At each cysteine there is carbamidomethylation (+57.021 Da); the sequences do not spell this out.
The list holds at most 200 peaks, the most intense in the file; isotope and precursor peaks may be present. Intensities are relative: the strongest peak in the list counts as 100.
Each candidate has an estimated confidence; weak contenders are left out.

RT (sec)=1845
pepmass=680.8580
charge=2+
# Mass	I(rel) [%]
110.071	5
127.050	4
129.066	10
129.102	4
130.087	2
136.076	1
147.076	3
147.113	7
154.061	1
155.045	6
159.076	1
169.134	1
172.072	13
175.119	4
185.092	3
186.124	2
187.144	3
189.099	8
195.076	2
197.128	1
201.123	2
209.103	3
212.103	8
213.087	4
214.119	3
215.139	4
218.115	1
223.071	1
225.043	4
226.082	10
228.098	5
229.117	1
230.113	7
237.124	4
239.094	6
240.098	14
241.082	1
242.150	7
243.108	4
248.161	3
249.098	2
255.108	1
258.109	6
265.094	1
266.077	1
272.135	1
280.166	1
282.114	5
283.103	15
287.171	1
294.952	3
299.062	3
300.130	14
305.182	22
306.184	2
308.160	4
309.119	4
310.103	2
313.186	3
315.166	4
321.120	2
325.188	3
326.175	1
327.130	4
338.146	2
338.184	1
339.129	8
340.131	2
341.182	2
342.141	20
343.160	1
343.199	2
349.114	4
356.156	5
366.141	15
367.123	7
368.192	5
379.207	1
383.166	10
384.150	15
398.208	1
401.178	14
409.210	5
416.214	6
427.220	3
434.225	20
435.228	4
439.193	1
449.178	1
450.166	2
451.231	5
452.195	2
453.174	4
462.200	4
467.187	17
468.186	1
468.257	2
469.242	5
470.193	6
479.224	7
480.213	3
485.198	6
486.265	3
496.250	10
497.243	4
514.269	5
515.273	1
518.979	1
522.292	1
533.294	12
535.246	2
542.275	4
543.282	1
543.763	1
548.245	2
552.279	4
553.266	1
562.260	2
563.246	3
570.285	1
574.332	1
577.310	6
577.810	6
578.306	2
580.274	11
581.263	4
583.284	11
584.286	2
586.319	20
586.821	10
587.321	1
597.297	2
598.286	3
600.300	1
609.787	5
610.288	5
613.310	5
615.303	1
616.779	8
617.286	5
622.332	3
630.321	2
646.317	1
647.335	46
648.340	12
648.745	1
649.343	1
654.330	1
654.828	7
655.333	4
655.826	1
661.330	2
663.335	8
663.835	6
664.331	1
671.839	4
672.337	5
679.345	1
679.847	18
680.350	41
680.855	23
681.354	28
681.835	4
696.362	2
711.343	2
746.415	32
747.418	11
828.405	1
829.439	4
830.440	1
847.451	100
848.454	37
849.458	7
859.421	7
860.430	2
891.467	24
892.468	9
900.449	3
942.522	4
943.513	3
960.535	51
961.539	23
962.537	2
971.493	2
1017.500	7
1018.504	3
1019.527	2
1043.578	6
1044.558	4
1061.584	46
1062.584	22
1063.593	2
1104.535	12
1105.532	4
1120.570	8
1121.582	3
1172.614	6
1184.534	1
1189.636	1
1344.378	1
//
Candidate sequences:
* GNQTLTVNVEGTK [0.99]
Modifications: none
Formula: C56H97N17O22
Theoretical neutral mass: 1359.6994 Da
Mass error: +1.5 ppm
Matched intensity: 52%
Bond coverage: 10 of 12
Precursor neutral mass: 1359.701 Da
Residues the ladder does not order: G1-N2, T6-V7
Annotation: 147.113: y1 +K, 248.161: y2 +T, 305.182: y3 +G, 434.225: y4 +E, 533.294: y5 +V, 647.335: y6 +N, 847.451: y8 +TV, 960.535: y9 +L, 1061.584: y10 +T, 1189.636: y11 +Q, 172.072: b2 +GN, 300.130: b3 +Q, 401.178: b4 +T, 129.102: y1-H2O, 130.087: y1-NH3, 287.171: y3-H2O, 416.214: y4-H2O, 315.166: y6-H2O^2, 829.439: y8-H2O, 942.522: y9-H2O, 943.513: y9-NH3, 1043.578: y10-H2O, 1044.558: y10-NH3, 522.292: y10-H2O^2, 1172.614: y11-NH3, 586.319: y11-H2O^2, 154.061: b2-H2O, 155.045: b2-NH3, 283.103: b3-NH3, 383.166: b4-H2O, 384.150: b4-NH3, 496.250: b5-H2O, 597.297: b6-H2O, 598.286: b6-NH3, 696.362: b7-H2O, 272.135: a3, 680.855: p^2, 159.076: internal GT, 186.124: internal VN-CO, 187.144: internal TL-CO, 197.128: internal TL-H2O, 201.123: internal TV, 212.103: internal QT-H2O, 214.119: internal VN, 215.139: internal TL, 229.117: internal VE, 230.113: internal QT, 243.108: internal NQ, 313.186: internal VNV, 325.188: internal QTL-H2O, 343.160: internal NVE, 343.199: internal QTL, 306.184: y3 M+1, 435.228: y4 M+1, 586.821: y11-H2O^2 M+1, 587.321: y11-H2O^2 M+2, 648.340: y6 M+1, 649.343: y6 M+2, 681.354: p^2 M+1, 830.440: y8-H2O M+1, 848.454: y8 M+1, 849.458: y8 M+2, 961.539: y9 M+1, 962.537: y9 M+2, 1062.584: y10 M+1, 1063.593: y10 M+2
Looks chimeric with: EQSGTIYLQHAD, charge 2, m/z 681.32; its peaks: 258.109: b2, 342.141: y3, 583.284: y5, 1017.500: y9, 1104.535: y10

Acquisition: Sample organism: Homo sapiens. The fragmentation method was HCD.